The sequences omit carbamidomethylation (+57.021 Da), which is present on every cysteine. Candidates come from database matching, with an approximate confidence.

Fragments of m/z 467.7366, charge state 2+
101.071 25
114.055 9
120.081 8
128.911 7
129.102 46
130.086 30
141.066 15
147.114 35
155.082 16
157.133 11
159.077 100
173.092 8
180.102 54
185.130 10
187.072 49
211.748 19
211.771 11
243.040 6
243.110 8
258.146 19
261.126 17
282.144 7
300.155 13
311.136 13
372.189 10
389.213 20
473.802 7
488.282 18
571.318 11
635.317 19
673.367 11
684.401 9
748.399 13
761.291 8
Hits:
  DALM[Oxidation]VNQK (prob. 0.99)
Molecular formula: C38H67N11O14S
Calculated monoisotopic mass: 933.4590 Da
Error: -0.3 ppm
Bonds covered: 5 of 7
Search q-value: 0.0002
Order not fixed by the main ion series: D1-A2, N6-Q7
Fragment annotation: [(147.11, "y1"), (389.21, "y3"), (488.28, "y4"), (635.32, "y5"), (748.40, "y6"), (187.07, "b2"), (300.16, "b3"), (129.10, "y1-H2O"), (130.09, "y1-NH3"), (258.15, "y2-NH3"), (372.19, "y3-NH3"), (571.32, "y5-CH4SO"), (684.40, "y6-CH4SO"), (282.14, "b3-H2O"), (159.08, "a2"), (157.13, "AL-CO internal"), (185.13, "AL internal"), (243.11, "NQ internal"), (261.13, "LM[Oxidation] internal"), (101.07, "Q immonium")]

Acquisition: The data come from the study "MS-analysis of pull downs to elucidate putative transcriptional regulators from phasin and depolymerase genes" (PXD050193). Species of origin: Cupriavidus necator H16. The sample: strain: Re2058/pCB113 (derived from H16); material: promoter pull-down eluate from crude protein extract; medium: mineral salts medium with canola oil and urea; treatment: promoter DNA pull-down. Digestion of the proteins employed trypsin. The instrument used was Q Exactive HF. The software merged each recognised isotope cluster into one peak at charge 1.